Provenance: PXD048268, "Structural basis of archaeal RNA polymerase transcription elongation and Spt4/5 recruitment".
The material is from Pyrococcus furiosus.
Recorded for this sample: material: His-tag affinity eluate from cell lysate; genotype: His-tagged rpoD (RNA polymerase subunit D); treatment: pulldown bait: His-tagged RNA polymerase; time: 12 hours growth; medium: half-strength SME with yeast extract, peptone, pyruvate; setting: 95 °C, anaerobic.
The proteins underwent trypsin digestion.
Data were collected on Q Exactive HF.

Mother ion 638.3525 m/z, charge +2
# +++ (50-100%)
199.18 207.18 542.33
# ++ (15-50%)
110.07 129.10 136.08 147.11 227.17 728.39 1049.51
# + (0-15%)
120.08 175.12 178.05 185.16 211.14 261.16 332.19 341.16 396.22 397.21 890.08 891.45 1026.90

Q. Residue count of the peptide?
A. Residues: 12.

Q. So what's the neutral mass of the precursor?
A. In daltons, 1274.690, from (m/z − 1.00728) × 2.

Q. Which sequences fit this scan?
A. LITGYGEPLANK (prob. 99%)

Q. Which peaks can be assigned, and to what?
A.
| m/z | ion |
|---|---|
| 147.11 | y1 |
| 261.16 | y2 |
| 332.19 | y3 |
| 542.33 | y5 |
| 728.39 | y7 |
| 891.45 | y8 |
| 1049.51 | y10 |
| 227.17 | b2 |
| 129.10 | y1-H2O |
| 199.18 | a2 |
| 211.14 | int. PL |
| 397.21 | int. GEPL |
| 136.08 | imm. Y |

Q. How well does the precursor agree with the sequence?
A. m/z (calc) = 638.3508; error = +2.7 ppm.

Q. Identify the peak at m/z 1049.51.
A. That peak, m/z 1049.51, is y10: the last 10 residues (TGYGEPLANK), charge 1+.